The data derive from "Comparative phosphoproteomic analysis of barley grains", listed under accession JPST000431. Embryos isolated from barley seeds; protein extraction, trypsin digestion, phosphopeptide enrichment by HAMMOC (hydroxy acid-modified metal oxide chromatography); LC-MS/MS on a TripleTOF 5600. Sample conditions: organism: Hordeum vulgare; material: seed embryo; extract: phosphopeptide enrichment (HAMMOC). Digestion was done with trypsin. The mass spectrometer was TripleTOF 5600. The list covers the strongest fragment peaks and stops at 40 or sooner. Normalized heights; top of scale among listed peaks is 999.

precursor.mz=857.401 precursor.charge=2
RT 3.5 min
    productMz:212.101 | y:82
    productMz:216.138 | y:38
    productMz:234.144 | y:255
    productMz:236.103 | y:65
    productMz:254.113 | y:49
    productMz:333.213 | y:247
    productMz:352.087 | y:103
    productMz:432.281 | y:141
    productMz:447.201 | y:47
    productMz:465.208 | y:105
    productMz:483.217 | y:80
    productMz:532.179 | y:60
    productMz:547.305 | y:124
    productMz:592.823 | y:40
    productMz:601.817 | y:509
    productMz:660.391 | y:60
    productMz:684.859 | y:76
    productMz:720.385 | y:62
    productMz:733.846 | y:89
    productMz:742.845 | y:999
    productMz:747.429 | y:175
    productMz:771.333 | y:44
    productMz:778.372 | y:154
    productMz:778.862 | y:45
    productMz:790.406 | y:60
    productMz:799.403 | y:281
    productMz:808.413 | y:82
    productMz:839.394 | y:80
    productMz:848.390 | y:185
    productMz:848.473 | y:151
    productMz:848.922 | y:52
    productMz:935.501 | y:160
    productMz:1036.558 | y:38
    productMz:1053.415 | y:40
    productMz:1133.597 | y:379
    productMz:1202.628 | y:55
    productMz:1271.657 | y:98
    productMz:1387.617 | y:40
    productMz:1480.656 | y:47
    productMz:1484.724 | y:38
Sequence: GTAPSS[+79.9663]PTSTSLDVVSK
ID confidence: 0.95
Competing matches: none
Mods: phosphorylation on S6
Chemical formula: C68H117N18O31P
Calculated monoisotopic mass: 1712.7870 Da
Matched intensity: 77%
Bond coverage: 13 of 16
Measured neutral mass: 1712.787 Da
Fragment annotation:
    productMz:212.101 | y:82 | id:b3-H2O
    productMz:216.138 | y:38 | id:y2-H2O
    productMz:234.144 | y:255 | id:y2
    productMz:236.103 | y:65 | id:n/a
    productMz:254.113 | y:49 | id:n/a
    productMz:333.213 | y:247 | id:y3
    productMz:352.087 | y:103 | id:internal PSS[+79.9663]
    productMz:432.281 | y:141 | id:y4
    productMz:447.201 | y:47 | id:n/a
    productMz:465.208 | y:105 | id:n/a
    productMz:483.217 | y:80 | id:b6-H3PO4
    productMz:532.179 | y:60 | id:n/a
    productMz:547.305 | y:124 | id:y5
    productMz:592.823 | y:40 | id:n/a
    productMz:601.817 | y:509 | id:y12-H3PO4++
    productMz:660.391 | y:60 | id:y6
    productMz:684.859 | y:76 | id:n/a
    productMz:720.385 | y:62 | id:n/a
    productMz:733.846 | y:89 | id:y14-H2O++
    productMz:742.845 | y:999 | id:y14++
    productMz:747.429 | y:175 | id:y7
    productMz:771.333 | y:44 | id:n/a
    productMz:778.372 | y:154 | id:y15++
    productMz:778.862 | y:45 | id:n/a
    productMz:790.406 | y:60 | id:n/a
    productMz:799.403 | y:281 | id:n/a
    productMz:808.413 | y:82 | id:precursor-H3PO4++
    productMz:839.394 | y:80 | id:n/a
    productMz:848.390 | y:185 | id:precursor-H2O++
    productMz:848.473 | y:151 | id:y8
    productMz:848.922 | y:52 | id:n/a
    productMz:935.501 | y:160 | id:y9
    productMz:1036.558 | y:38 | id:y10
    productMz:1053.415 | y:40 | id:n/a
    productMz:1133.597 | y:379 | id:y11
    productMz:1202.628 | y:55 | id:y12-H3PO4
    productMz:1271.657 | y:98 | id:n/a
    productMz:1387.617 | y:40 | id:y13
    productMz:1480.656 | y:47 | id:b15
    productMz:1484.724 | y:38 | id:n/a